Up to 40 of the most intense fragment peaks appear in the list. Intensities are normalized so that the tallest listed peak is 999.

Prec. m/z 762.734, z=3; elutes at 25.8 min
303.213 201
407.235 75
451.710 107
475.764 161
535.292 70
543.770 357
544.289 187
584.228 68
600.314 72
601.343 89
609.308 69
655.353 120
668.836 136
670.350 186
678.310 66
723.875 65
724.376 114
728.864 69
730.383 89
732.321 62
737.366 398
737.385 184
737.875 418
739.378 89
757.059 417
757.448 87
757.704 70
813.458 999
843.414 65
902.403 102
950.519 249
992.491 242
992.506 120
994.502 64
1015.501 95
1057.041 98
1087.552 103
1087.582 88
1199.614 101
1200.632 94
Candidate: RDQNYPGAIAIHHPNVAEKR [0.90]
Formula: C99H156N34O29
Monoisotopic mass: 2285.1777 Da
Bonds covered: 7 of 19
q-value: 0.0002
Residues whose order the peaks leave open: R1-A8, P14-E18, K19-R20
Marked peaks:
y2 303.213
y7++ 407.235
b8++ 451.710
y8++ 475.764
y9-H2O++ 535.292
b10++ 543.770
y9++ 544.289
b11++ 600.314
b12++ 668.836
b13-NH3++ 728.864
b13++ 737.366
precursor-NH3+++ 757.059
y7 813.458
b8 902.403
y8 950.519
b18++ 992.491
b9 1015.501
y19-NH3++ 1057.041
y9 1087.582
b11 1199.614

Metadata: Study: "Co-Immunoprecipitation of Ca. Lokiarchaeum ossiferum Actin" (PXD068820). Species of origin: Candidatus Lokiarchaeum ossiferum. The sample: material: formaldehyde-crosslinked cell lysate; treatment: IgG beads (control); extract: immunoprecipitation, on-bead digest. Digested with trypsin. Tandem mass spectra were obtained on timsTOF HT.